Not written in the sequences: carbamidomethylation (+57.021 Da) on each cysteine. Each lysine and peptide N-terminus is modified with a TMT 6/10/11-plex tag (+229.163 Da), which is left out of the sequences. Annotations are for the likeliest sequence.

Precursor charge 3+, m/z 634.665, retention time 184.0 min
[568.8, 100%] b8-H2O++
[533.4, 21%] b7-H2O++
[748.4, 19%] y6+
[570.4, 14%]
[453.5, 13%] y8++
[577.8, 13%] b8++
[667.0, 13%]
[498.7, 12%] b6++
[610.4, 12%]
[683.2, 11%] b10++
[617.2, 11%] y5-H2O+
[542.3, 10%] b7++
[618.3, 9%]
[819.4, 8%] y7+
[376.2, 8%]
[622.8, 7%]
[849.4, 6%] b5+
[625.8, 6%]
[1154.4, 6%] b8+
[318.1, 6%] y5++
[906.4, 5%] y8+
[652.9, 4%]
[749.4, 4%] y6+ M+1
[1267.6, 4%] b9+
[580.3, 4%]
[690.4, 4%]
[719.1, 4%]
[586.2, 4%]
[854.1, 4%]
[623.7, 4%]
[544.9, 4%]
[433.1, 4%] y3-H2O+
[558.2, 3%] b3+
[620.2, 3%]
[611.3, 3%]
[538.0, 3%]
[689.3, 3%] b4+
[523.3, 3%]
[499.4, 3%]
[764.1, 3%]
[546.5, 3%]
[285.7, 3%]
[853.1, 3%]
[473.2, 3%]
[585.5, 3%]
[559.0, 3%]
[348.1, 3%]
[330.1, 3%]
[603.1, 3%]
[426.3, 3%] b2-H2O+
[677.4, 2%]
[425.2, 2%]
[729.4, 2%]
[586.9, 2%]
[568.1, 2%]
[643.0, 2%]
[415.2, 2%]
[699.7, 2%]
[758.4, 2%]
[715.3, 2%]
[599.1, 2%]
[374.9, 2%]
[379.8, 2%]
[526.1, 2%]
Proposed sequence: TLNMCFSALPSYIR (confidence 99%)
Monoisotopic mass: 1900.9742 Da
Share of listed intensity explained: 60%
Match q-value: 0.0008
Organism: Homo sapiens
Order not fixed by the main ion series: T1-N3, S11-R14

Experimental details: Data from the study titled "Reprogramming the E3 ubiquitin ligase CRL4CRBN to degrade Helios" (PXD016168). Sample species: Homo sapiens. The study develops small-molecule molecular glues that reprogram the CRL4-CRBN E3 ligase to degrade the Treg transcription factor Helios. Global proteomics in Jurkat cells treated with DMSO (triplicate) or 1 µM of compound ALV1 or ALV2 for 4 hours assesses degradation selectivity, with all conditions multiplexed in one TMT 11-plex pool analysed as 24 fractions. Proteins were subjected to digestion with trypsin. For these measurements the instrument was Orbitrap Fusion Lumos and fragmentation was done by CID. Fragment tolerance: 0.5 m/z.